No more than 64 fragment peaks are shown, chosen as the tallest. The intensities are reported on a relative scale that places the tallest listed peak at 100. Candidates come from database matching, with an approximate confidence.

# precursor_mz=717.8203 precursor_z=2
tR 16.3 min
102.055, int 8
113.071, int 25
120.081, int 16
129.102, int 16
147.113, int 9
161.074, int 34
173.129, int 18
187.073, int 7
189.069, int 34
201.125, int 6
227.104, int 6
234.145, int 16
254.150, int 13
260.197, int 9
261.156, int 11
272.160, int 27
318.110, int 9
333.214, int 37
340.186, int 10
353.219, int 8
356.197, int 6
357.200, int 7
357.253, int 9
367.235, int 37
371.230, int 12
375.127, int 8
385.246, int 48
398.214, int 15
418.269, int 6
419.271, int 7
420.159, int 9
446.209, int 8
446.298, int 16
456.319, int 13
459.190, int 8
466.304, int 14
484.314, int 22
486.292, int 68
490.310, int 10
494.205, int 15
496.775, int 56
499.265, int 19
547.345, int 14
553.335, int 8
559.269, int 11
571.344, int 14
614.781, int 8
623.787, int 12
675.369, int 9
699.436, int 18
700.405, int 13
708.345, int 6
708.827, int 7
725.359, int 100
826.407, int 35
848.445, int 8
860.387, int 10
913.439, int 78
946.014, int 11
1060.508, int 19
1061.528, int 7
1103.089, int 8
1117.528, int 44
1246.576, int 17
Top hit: GMEGFSTPETHNK, probability 0.99
Formula: C60H91N17O22S; Calculated monoisotopic mass: 1433.6245 Da; Precursor mass error: +1.1 ppm; Intensity explained: 43%; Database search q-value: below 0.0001; Source protein: Glutaryl-CoA dehydrogenase (Celly_1694, F0RAW2); Protein positions: 198-210; Species: Cellulophaga lytica; Precursor neutral mass: 1433.626 Da
Labelled peaks:
102.055, int 8 <imm. E>
113.071, int 25 <?>
120.081, int 16 <imm. F>
129.102, int 16 <y1-H2O>
147.113, int 9 <y1>
161.074, int 34 <a2>
173.129, int 18 <?>
187.073, int 7 <internal EG>
189.069, int 34 <b2>
201.125, int 6 <?>
227.104, int 6 <internal PE>
234.145, int 16 <?>
254.150, int 13 <?>
260.197, int 9 <?>
261.156, int 11 <y2>
272.160, int 27 <?>
318.110, int 9 <b3>
333.214, int 37 <?>
340.186, int 10 <?>
353.219, int 8 <?>
356.197, int 6 <?>
357.200, int 7 <?>
357.253, int 9 <?>
367.235, int 37 <?>
371.230, int 12 <?>
375.127, int 8 <?>
385.246, int 48 <?>
398.214, int 15 <y3>
418.269, int 6 <?>
419.271, int 7 <?>
420.159, int 9 <?>
446.209, int 8 <?>
446.298, int 16 <?>
456.319, int 13 <?>
459.190, int 8 <?>
466.304, int 14 <?>
484.314, int 22 <?>
486.292, int 68 <?>
490.310, int 10 <?>
494.205, int 15 <?>
496.775, int 56 <?>
499.265, int 19 <y4>
547.345, int 14 <?>
553.335, int 8 <?>
559.269, int 11 <y10++>
571.344, int 14 <?>
614.781, int 8 <y11-H2O++>
623.787, int 12 <y11++>
675.369, int 9 <?>
699.436, int 18 <?>
700.405, int 13 <?>
708.345, int 6 <?>
708.827, int 7 <?>
725.359, int 100 <y6>
826.407, int 35 <y7>
848.445, int 8 <?>
860.387, int 10 <?>
913.439, int 78 <y8>
946.014, int 11 <?>
1060.508, int 19 <y9>
1061.528, int 7 <?>
1103.089, int 8 <?>
1117.528, int 44 <y10>
1246.576, int 17 <y11>

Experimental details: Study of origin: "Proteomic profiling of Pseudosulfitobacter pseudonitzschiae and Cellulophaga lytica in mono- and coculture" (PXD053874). The study's record names Cellulophaga lytica and Pseudosulfitobacter pseudonitzschiae. Sample conditions: material: cells from agar colonies; medium: RMAR agar (1.2% agar). Digestion protease: trypsin. The fragmentation method was HCD, and the measurements were made on Orbitrap Exploris 480.